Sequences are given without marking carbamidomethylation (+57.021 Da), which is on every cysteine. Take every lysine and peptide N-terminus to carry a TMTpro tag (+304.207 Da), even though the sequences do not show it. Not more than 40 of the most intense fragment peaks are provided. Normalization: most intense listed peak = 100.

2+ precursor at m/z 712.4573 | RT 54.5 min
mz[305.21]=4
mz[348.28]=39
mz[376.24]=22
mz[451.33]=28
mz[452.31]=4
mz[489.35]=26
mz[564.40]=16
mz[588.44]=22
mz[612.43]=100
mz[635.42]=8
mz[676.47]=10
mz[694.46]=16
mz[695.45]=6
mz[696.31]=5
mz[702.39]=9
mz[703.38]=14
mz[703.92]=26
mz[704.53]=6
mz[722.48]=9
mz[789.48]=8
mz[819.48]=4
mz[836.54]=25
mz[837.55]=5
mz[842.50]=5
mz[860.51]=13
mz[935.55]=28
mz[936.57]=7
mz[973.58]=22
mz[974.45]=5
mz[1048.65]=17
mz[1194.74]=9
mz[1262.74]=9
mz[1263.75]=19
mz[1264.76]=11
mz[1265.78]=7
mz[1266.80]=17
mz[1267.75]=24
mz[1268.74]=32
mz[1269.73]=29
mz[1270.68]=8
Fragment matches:
348.28  a1
376.24  b1
451.33  y1
452.31  y1 13C
489.35  b2
564.40  y2
588.44  b3
635.42  y3
702.39  b4
703.38  p-H2O++
722.48  y4
789.48  b5
819.48  y5-NH3
836.54  y5
837.55  y5 13C
842.50  b6-H2O
860.51  b6
935.55  y6
936.57  y6 13C
973.58  b7
974.45  b7 13C
1048.65  y7
First choice: AIVNSALK
ID confidence: 99%
Formula: C52[13C]14H116N12[15N]4O17; Precursor mass error: -3.9 ppm; Cleavages seen: 7 of 7; Protein match: SUN domain-containing protein 1 (SUN1, O94901); Order taken from the database: none

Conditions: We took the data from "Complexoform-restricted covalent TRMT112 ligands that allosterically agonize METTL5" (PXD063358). Taxonomy: Homo sapiens. Sample details: strain: Ramos; material: cells; extract: streptavidin enrichment of probe-labelled proteins (protein-directed ABPP); method: TMT multiplex, MS3, Orbitrap; multiplexed conditions: DMSO or competitors FWG-1A, FWG-1B, FWG-2A, FWG-2B (50 µM, 3 h) followed by alkyne probes FWG-3A, FWG-3B, FWG-4A, FWG-4B (10 µM, 1 h); fraction: 09. Digestion: trypsin. Frag. method: CID. Fragment masses are of low resolution, good to about 0.5 m/z.